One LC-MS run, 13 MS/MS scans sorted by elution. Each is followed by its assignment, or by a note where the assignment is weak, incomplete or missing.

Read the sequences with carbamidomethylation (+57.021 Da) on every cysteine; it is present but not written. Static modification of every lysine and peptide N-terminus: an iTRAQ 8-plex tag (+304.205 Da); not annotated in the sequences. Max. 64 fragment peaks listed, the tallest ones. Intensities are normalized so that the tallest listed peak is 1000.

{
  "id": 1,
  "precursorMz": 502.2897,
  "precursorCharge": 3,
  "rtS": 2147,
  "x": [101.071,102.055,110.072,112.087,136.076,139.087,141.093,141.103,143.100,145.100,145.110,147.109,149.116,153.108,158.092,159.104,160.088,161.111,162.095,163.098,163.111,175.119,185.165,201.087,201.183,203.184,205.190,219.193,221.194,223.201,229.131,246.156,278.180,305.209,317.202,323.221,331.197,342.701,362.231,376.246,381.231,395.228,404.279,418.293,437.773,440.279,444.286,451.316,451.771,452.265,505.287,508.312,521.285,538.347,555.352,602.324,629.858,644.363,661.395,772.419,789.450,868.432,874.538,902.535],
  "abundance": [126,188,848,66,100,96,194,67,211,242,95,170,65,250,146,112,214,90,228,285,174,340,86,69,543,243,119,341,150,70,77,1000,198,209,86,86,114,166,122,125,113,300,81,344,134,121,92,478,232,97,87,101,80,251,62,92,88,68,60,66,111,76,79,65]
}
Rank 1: RAEQLLQDAR via the M+1 peak (very high, 99%)
Calculated mass: 1502.8472 Da
Intensity explained: 31%
Bond coverage: 6 of 9
Protein match: Laminin subunit beta-2 (LAMB2, P55268)
Location: 1582-1591
Species: Homo sapiens
Residues whose order the peaks leave open: R1-E3, Q7-D8
Explained peaks: 101.071 [imm. Q] | 102.055 [imm. E] | 112.087 [imm. R-NH3] | 158.092 [y1-NH3] | 175.119 [y1] | 229.131 [y2-NH3] | 246.156 [y2] | 305.209 [cleaved tag] | 331.197 [b3 2+] | 395.228 [b4 2+] | 451.771 [b5 2+] | 508.312 [b6 2+] | 602.324 [y5] | 629.858 [b8 2+] | 644.363 [b3-NH3] | 661.395 [b3] | 772.419 [b4-NH3] | 789.450 [b4] | 874.538 [a5] | 902.535 [b5]

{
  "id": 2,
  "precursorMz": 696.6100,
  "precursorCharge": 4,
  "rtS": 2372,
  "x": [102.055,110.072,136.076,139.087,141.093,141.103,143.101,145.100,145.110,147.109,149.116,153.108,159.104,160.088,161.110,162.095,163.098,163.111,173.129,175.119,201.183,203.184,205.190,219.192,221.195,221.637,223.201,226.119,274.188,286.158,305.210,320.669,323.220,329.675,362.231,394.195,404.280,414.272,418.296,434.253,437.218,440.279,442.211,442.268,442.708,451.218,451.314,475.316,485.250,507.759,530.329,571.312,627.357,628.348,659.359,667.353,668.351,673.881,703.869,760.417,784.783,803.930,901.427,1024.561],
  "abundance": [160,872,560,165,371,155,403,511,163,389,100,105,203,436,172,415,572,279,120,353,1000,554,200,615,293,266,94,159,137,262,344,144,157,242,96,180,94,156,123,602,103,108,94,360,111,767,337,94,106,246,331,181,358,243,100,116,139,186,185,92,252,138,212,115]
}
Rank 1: HESENLYSIACDKPQQ[Deamidated]VR (very low, 30%); else HESENLYSIACDKPQ[Deamidated]QVR (very low, 15%)
Positional isomers that this scan does not fully resolve.
Explained peaks under the best match: 102.055 [imm. E] | 110.072 [imm. H] | 136.076 [imm. Y] | 175.119 [y1] | 221.637 [b1 2+] | 274.188 [y2] | 286.158 [b2 2+] | 305.210 [cleaved tag] | 320.669 [b3-H2O 2+] | 329.675 [b3 2+] | 394.195 [b4 2+] | 414.272 [a1] | 442.211 [b5-H2O 2+] | 442.268 [b1] | 442.708 [b5-NH3 2+] | 451.218 [b5 2+] | 507.759 [b6 2+] | 571.312 [b2] | 628.348 [y5] | 668.351 [y8 2+] | 703.869 [y9 2+] | 760.417 [y10 2+] | 803.930 [y11 2+] | 901.427 [b5]

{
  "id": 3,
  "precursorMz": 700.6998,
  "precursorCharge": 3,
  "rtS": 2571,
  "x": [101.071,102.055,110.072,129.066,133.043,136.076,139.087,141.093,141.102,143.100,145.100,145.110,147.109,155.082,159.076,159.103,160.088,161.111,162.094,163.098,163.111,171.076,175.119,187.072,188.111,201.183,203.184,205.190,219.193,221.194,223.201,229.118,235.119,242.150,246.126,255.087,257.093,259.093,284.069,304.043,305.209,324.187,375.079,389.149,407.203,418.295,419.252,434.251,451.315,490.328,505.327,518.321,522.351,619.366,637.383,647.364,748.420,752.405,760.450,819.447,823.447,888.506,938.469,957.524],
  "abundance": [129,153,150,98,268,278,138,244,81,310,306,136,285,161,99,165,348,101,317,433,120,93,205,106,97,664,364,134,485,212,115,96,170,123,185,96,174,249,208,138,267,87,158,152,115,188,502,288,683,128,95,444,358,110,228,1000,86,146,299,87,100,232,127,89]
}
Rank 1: NVELQCLDADDAK via the M+1 peak (very high, 99%)
Calculated mass: 2098.0826 Da
Intensity explained: 38%
Bond coverage: 11 of 12
Protein match: Band 3 anion transport protein (SLC4A1, P02730)
Location: 880-892
Species: Homo sapiens
Residues whose order the peaks leave open: C6-L7
Explained peaks: 101.071 [imm. Q] | 102.055 [imm. E] | 133.043 [imm. C(cam)] | 305.209 [cleaved tag] | 389.149 [int(CLD)] | 419.252 [b1] | 451.315 [y1] | 490.328 [a2] | 505.327 [y2-NH3] | 518.321 [b2] | 522.351 [y2] | 619.366 [a3] | 637.383 [y3] | 647.364 [b3] | 752.405 [y4] | 760.450 [b4] | 823.447 [y5] | 888.506 [b5] | 938.469 [y6]

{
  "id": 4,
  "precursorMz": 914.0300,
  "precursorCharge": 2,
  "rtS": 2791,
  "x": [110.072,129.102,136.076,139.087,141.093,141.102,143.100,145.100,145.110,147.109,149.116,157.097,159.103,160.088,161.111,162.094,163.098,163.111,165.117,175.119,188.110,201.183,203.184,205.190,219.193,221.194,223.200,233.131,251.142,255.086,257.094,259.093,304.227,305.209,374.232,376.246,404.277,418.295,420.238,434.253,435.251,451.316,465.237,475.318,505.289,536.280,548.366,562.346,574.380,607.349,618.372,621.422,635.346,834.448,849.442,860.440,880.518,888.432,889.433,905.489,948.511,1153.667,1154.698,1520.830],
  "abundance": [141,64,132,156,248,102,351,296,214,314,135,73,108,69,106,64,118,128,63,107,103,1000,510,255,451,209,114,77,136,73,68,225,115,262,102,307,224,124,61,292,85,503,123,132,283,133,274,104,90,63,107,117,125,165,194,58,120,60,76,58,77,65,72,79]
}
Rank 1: AEITDAEGLGLK via the M+2 peak (high, 85%)
Calculated mass: 1824.0454 Da
Intensity explained: 17%
Bond coverage: 7 of 11
Protein match: Dynactin subunit 1 (DCTN1, Q14203)
Location: 933-944
Species: Homo sapiens
Residues whose order the peaks leave open: T4-D5, E7-L9, G10-L11
Explained peaks: 305.209 [cleaved tag] | 376.246 [b1] | 451.316 [y1] | 505.289 [b2] | 618.372 [b3] | 621.422 [y3] | 834.448 [b5] | 905.489 [b6]

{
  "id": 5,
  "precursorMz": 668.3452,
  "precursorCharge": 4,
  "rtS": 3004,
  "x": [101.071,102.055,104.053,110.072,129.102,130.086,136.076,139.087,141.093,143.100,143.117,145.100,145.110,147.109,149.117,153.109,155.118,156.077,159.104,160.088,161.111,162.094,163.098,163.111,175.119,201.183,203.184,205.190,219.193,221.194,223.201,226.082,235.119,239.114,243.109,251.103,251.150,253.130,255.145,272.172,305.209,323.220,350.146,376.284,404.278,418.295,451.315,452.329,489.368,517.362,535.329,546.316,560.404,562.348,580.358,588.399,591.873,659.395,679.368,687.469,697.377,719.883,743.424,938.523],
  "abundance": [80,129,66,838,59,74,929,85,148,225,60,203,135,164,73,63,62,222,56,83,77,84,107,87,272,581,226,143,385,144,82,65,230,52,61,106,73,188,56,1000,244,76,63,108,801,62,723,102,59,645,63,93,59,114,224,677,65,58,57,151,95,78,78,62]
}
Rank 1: VLAVNQENEHLMEDYEK via the M+1 peak (high, 90%); else VLAVNQEN[Deamidated]EHLMEDYEK (very low, 5%)
Either deamidation, or the instrument picked a heavier isotope.
Calculated mass: 2668.3628 Da
Intensity explained: 49%
Bond coverage: 8 of 16
Protein match: Alpha-actinin-4 (ACTN4, O43707)
Location: 284-300
Species: Homo sapiens
Residues whose order the peaks leave open: N5-H10, L11-D14
Explained peaks under the best match: 101.071 [imm. Q] | 102.055 [imm. E] | 104.053 [imm. M] | 110.072 [imm. H] | 136.076 [imm. Y] | 243.109 [int(NQ)] | 251.150 [int(HL)] | 305.209 [cleaved tag] | 376.284 [a1] | 404.278 [b1] | 451.315 [y1] | 489.368 [a2] | 517.362 [b2] | 560.404 [a3] | 562.348 [y2-H2O] | 580.358 [y2] | 588.399 [b3] | 687.469 [b4] | 719.883 [b10 2+] | 743.424 [y3]

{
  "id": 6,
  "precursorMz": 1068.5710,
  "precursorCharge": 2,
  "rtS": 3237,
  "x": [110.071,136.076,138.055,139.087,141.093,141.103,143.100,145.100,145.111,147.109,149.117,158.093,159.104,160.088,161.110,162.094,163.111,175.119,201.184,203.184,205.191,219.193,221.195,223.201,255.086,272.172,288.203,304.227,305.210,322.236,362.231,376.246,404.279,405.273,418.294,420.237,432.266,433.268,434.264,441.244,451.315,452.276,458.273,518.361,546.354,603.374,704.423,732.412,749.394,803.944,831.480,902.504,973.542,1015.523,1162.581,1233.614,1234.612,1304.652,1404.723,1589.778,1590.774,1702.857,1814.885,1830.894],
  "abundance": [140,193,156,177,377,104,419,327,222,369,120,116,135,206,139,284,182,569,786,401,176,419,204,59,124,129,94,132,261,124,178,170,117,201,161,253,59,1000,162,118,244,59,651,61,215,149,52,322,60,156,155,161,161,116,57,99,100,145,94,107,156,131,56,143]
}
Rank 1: QLGEVAAFGGSNIEPSVR via the M+1 peak (very high, 99%)
Calculated mass: 2134.1325 Da
Intensity explained: 39%
Bond coverage: 10 of 17
Protein match: Utrophin (UTRN, P46939)
Location: 3004-3021
Species: Homo sapiens
Residues whose order the peaks leave open: G9-E14, P15-V17
Explained peaks: 158.093 [y1-NH3] | 175.119 [y1] | 305.210 [cleaved tag] | 405.273 [a1] | 433.268 [b1] | 441.244 [y4-NH3] | 458.273 [y4] | 518.361 [a2] | 546.354 [b2] | 603.374 [b3] | 704.423 [a4] | 732.412 [b4] | 831.480 [b5] | 902.504 [b6] | 973.542 [b7] | 1015.523 [y10] | 1162.581 [y11] | 1233.614 [y12] | 1234.612 [y12 13C] | 1304.652 [y13] | 1589.778 [y16] | 1590.774 [y16 13C] | 1702.857 [y17]

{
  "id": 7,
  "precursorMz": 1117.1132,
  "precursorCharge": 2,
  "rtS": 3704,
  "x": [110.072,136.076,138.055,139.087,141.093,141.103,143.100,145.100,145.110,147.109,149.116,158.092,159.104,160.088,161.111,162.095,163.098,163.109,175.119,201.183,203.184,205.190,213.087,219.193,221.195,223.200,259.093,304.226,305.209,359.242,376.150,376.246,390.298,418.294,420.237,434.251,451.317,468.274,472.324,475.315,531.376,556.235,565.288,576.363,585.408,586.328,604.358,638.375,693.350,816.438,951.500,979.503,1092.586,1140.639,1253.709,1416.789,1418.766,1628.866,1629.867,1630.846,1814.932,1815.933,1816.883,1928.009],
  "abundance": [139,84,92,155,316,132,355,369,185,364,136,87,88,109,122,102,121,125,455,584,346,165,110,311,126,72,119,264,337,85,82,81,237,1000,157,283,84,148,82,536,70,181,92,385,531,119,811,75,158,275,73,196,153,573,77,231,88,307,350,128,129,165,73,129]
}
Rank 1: LGEPDYIPSQQDILLAR via the M+1 peak (very high, 99%)
Calculated mass: 2231.2105 Da
Intensity explained: 50%
Bond coverage: 10 of 16
Protein match: Guanine nucleotide-binding protein subunit alpha-13 (GNA13, Q14344)
Location: 184-200
Species: Homo sapiens
Residues whose order the peaks leave open: P4-D5, P8-D12, L15-A16
Explained peaks: 136.076 [imm. Y] | 158.092 [y1-NH3] | 175.119 [y1] | 213.087 [int(PD)] | 359.242 [y3] | 376.150 [int(PDY)] | 390.298 [a1] | 418.294 [b1] | 472.324 [y4] | 475.315 [b2] | 556.235 [int(PSQQD)] | 576.363 [a3] | 585.408 [y5] | 604.358 [b3] | 816.438 [b5] | 979.503 [b6] | 1092.586 [b7] | 1140.639 [y10] | 1253.709 [y11] | 1416.789 [y12] | 1628.866 [y14] | 1629.867 [y14 13C] | 1814.932 [y16] | 1815.933 [y16 13C]

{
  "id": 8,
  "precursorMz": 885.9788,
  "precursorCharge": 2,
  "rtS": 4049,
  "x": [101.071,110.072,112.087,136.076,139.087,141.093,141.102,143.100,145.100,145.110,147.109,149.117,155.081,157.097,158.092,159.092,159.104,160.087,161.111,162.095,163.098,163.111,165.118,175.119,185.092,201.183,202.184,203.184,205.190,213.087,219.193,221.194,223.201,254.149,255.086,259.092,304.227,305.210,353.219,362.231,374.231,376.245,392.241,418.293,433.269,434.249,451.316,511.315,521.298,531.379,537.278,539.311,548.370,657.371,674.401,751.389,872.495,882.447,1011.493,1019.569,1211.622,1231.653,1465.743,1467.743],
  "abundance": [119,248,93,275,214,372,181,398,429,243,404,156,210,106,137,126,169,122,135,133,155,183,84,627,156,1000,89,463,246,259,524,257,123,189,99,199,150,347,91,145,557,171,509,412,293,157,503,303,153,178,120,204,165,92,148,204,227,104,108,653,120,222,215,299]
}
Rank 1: SFPDFPTPGVVFR via the M+1 peak (very high, 99%)
Calculated mass: 1768.9455 Da
Intensity explained: 27%
Bond coverage: 6 of 12
Protein match: Adenine phosphoribosyltransferase (APRT, P07741)
Location: 15-27
Species: Homo sapiens
Residues whose order the peaks leave open: P3-D4, P6-T7, P8-F12
Explained peaks: 112.087 [imm. R-NH3] | 158.092 [y1-NH3] | 175.119 [y1] | 254.149 [int(PGV)] | 305.210 [cleaved tag] | 353.219 [int(PGVV)] | 392.241 [b1] | 511.315 [a2] | 521.298 [b2-H2O] | 539.311 [b2] | 657.371 [y6-NH3] | 674.401 [y6] | 751.389 [b4] | 872.495 [y8] | 1019.569 [y9] | 1231.653 [y11]

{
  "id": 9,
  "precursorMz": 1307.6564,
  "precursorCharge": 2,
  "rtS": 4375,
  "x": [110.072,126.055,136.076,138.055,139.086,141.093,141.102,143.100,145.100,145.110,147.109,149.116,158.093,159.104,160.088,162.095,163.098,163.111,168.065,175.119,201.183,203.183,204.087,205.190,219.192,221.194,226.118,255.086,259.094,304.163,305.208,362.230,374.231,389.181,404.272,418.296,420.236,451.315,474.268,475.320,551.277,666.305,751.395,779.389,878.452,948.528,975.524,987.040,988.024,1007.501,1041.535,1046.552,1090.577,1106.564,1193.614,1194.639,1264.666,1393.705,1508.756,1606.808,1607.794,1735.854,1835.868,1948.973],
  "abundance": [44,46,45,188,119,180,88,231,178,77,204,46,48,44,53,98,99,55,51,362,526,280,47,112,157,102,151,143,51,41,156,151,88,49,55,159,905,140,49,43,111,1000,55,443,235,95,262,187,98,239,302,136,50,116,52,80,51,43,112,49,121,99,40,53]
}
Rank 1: DMDLVEVNEAFAPQYLAVER via the M+1 peak (moderate, 80%); else DMDLVEVN[Deamidated]EAFAPQYLAVER (very low, 20%)
Either deamidation, or the instrument picked a heavier isotope.
Protein match: 3-ketoacyl-CoA thiolase, mitochondrial (ACAA2, P42765)
Location: 313-332
Species: Homo sapiens
Explained peaks under the best match: 136.076 [imm. Y] | 158.093 [y1-NH3] | 175.119 [y1] | 226.118 [int(PQ)] | 304.163 [y2] | 389.181 [int(PQY)] | 420.236 [b1] | 474.268 [y4] | 551.277 [b2] | 666.305 [b3] | 751.395 [a4] | 779.389 [b4] | 878.452 [b5] | 975.524 [y8] | 1007.501 [b6] | 1046.552 [y9] | 1106.564 [b7] | 1193.614 [y10] | 1264.666 [y11] | 1393.705 [y12] | 1606.808 [y14] | 1735.854 [b13]

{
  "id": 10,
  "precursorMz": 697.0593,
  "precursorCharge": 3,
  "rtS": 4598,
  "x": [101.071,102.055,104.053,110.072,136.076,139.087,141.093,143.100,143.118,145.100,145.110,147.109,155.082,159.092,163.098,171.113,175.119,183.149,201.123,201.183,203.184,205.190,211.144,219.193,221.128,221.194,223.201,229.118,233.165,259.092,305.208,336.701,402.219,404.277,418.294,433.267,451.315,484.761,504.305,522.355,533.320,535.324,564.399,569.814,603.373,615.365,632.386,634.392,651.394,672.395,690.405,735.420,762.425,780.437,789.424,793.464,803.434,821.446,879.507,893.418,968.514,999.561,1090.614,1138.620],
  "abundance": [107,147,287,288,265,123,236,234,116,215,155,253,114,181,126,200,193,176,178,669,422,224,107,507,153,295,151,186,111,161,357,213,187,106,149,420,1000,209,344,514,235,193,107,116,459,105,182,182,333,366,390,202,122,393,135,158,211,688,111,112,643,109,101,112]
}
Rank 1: QAVSMFLGAVEEAK via the M+1 peak (very high, 99%)
Calculated mass: 2087.1546 Da
Intensity explained: 47%
Bond coverage: 12 of 13
Protein match: Alpha-aminoadipic semialdehyde dehydrogenase (ALDH7A1, P49419)
Location: 376-389
Species: Homo sapiens
Residues whose order the peaks leave open: L7-G8
Explained peaks: 101.071 [imm. Q] | 102.055 [imm. E] | 104.053 [imm. M] | 143.118 [int(AV-CO)] | 171.113 [int(AV)] | 201.123 [int(VE-CO)] | 229.118 [int(VE)] | 259.092 [int(EE)] | 433.267 [b1] | 451.315 [y1] | 504.305 [b2] | 522.355 [y2] | 603.373 [b3] | 651.394 [y3] | 672.395 [b4-H2O] | 690.405 [b4] | 762.425 [y4-H2O] | 780.437 [y4] | 803.434 [b5-H2O] | 821.446 [b5] | 879.507 [y5] | 968.514 [b6] | 1138.620 [b8]

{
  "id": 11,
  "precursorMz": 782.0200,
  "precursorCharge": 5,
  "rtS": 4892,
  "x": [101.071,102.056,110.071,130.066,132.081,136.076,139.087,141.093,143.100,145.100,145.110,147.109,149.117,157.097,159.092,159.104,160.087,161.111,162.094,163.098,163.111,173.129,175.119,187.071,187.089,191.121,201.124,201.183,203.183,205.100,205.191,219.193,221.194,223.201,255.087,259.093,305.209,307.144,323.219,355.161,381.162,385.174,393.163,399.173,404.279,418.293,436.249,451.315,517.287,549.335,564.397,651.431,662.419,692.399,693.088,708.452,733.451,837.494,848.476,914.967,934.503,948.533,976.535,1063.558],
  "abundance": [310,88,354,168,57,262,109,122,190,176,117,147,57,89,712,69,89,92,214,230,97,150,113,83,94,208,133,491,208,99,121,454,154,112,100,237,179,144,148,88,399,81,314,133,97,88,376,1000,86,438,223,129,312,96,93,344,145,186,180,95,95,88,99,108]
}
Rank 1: MLLADQGQ[Deamidated]SWKEEVVTVETWQEGSLK via the M+1 peak (moderate, 70%); else MLLADQGQSWKEEVVTVETWQEGSLK via the M+2 peak (very low, 10%)
Either deamidation, or the instrument picked a heavier isotope.
Protein match: Glutathione S-transferase P (GSTP1, P09211)
Location: 20-45
Species: Homo sapiens
Explained peaks under the best match: 101.071 [imm. Q] | 102.056 [imm. E] | 159.092 [imm. W] | 305.209 [cleaved tag] | 436.249 [b1] | 451.315 [y1] | 549.335 [b2] | 564.397 [y2] | 651.431 [y3] | 662.419 [b3] | 708.452 [y4] | 733.451 [b4] | 837.494 [y5] | 848.476 [b5] | 934.503 [b11 2+] | 948.533 [y6-NH3] | 976.535 [b6] | 1063.558 [b13 2+]

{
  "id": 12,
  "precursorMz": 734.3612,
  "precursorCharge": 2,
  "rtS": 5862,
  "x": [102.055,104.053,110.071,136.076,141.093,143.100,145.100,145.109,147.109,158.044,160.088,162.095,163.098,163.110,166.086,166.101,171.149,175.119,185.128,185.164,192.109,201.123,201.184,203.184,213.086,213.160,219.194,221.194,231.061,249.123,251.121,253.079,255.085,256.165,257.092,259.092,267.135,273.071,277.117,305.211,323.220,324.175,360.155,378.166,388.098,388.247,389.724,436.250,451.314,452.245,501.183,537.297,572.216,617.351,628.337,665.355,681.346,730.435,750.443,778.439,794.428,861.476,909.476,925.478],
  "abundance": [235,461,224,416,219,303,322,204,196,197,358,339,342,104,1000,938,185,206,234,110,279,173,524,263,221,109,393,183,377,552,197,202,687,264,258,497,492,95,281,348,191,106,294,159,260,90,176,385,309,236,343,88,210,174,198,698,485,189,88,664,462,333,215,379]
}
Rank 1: MTQIM[Oxidation]FETF (very high, 99%)
Calculated mass: 1466.7092 Da
Intensity explained: 30%
Bond coverage: 7 of 8
Specificity: one end was not made by the enzyme
Residues whose order the peaks leave open: F6-E7
Explained peaks: 102.055 [imm. E] | 104.053 [imm. M] | 166.086 [y1] | 249.123 [y2-H2O] | 267.135 [y2] | 305.211 [cleaved tag] | 378.166 [y3-H2O] | 436.250 [b1] | 537.297 [b2] | 665.355 [b3] | 750.443 [a4] | 778.439 [b4] | 861.476 [b5-CH4SO] | 925.478 [b5]

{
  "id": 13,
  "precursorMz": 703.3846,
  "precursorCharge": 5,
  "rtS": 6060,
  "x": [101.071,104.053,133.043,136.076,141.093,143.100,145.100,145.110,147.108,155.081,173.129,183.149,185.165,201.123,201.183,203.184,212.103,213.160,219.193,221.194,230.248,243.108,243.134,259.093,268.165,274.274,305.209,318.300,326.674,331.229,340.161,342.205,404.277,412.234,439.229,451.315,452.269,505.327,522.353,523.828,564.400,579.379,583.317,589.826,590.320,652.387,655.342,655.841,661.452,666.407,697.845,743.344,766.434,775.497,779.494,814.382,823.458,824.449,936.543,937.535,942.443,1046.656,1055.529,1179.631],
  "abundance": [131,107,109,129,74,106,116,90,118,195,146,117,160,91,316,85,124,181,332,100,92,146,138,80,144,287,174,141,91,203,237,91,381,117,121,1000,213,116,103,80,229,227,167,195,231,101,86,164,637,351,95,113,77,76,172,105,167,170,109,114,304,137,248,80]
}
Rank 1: FMCAQLPNQVLESISIIDTPGILSGAK via the M+2 peak (moderate, 70%); else FMCAQLPN[Deamidated]QVLESISIIDTPGILSGAK via the M+1 peak (very low, 15%)
Either deamidation, or the instrument picked a heavier isotope.
Protein match: EH domain-containing protein 2 (EHD2, Q9NZN4)
Location: 136-162
Species: Homo sapiens
Explained peaks under the best match: 101.071 [imm. Q] | 104.053 [imm. M] | 133.043 [imm. C(cam)] | 268.165 [int(PGI)] | 305.209 [cleaved tag] | 340.161 [int(PNQ)] | 439.229 [int(PNQV)] | 451.315 [y1] | 505.327 [y2-NH3] | 522.353 [y2] | 523.828 [y8 2+] | 579.379 [y3] | 583.317 [b2] | 666.407 [y4] | 743.344 [b3] | 779.494 [y5] | 814.382 [b4] | 942.443 [b5] | 1046.656 [y8] | 1055.529 [b6]

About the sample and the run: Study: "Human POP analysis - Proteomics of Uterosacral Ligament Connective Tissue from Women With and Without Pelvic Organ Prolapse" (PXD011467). Sample from Homo sapiens. The study looks for proteins that differ in uterosacral ligament connective tissue between women with pelvic organ prolapse and control women. Tissue from four prolapse patients and four controls was labelled with iTRAQ, and the labelled samples were pooled and analysed together; candidates were checked by western blot. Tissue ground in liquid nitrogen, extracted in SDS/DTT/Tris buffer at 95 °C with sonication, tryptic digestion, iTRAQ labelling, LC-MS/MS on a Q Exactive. Digestion protease: trypsin. Mass spectrometer used: Q Exactive.